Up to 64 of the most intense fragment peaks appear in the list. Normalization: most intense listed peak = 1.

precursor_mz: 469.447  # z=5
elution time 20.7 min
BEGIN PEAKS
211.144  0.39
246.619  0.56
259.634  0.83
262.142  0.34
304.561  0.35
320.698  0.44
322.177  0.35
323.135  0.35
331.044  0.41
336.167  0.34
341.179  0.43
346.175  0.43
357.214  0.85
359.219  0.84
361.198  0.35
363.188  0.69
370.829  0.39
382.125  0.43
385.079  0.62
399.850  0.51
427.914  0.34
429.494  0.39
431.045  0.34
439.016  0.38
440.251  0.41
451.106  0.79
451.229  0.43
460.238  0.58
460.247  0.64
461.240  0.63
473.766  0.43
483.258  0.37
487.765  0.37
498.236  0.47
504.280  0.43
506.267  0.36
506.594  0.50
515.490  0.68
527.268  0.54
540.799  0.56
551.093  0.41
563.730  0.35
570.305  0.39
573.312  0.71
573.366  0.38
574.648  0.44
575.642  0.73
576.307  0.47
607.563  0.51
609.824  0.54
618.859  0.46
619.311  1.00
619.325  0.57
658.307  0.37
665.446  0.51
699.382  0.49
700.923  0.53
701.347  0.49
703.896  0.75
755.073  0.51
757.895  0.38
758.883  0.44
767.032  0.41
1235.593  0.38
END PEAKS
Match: KDLFDPIIQDRHGGYKPTDK (90%)
Mods: none | Molecular formula: C105H163N29O32 | Calculated mass: 2342.2019 Da | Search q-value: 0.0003 | Protein: Creatine kinase M-type (Ckm, P07310) | Species: Mus musculus | Neutral mass: 2342.199 Da
Assigned peaks:
BEGIN PEAKS
211.144  0.39 [none]
246.619  0.56 [none]
259.634  0.83 [none]
262.142  0.34 [y2]
304.561  0.35 [none]
320.698  0.44 [none]
322.177  0.35 [none]
323.135  0.35 [none]
331.044  0.41 [none]
336.167  0.34 [none]
341.179  0.43 [none]
346.175  0.43 [none]
357.214  0.85 [b3]
359.219  0.84 [none]
361.198  0.35 [none]
363.188  0.69 [y3]
370.829  0.39 [none]
382.125  0.43 [none]
385.079  0.62 [none]
399.850  0.51 [none]
427.914  0.34 [none]
429.494  0.39 [none]
431.045  0.34 [none]
439.016  0.38 [none]
440.251  0.41 [none]
451.106  0.79 [none]
451.229  0.43 [none]
460.238  0.58 [y4]
460.247  0.64 [none]
461.240  0.63 [none]
473.766  0.43 [none]
483.258  0.37 [none]
487.765  0.37 [none]
498.236  0.47 [none]
504.280  0.43 [b4]
506.267  0.36 [none]
506.594  0.50 [none]
515.490  0.68 [none]
527.268  0.54 [none]
540.799  0.56 [none]
551.093  0.41 [none]
563.730  0.35 [none]
570.305  0.39 [none]
573.312  0.71 [none]
573.366  0.38 [none]
574.648  0.44 [none]
575.642  0.73 [y15+++]
576.307  0.47 [none]
607.563  0.51 [none]
609.824  0.54 [none]
618.859  0.46 [none]
619.311  1.00 [b5]
619.325  0.57 [none]
658.307  0.37 [none]
665.446  0.51 [none]
699.382  0.49 [none]
700.923  0.53 [none]
701.347  0.49 [y12++]
703.896  0.75 [none]
755.073  0.51 [none]
757.895  0.38 [y13++]
758.883  0.44 [none]
767.032  0.41 [none]
1235.593  0.38 [none]
END PEAKS

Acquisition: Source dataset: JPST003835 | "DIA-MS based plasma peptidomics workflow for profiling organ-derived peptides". The sample was taken from Mus musculus. The spectra come from peptides that were not subjected to protease digestion. The mass spectrometer was timsTOF HT.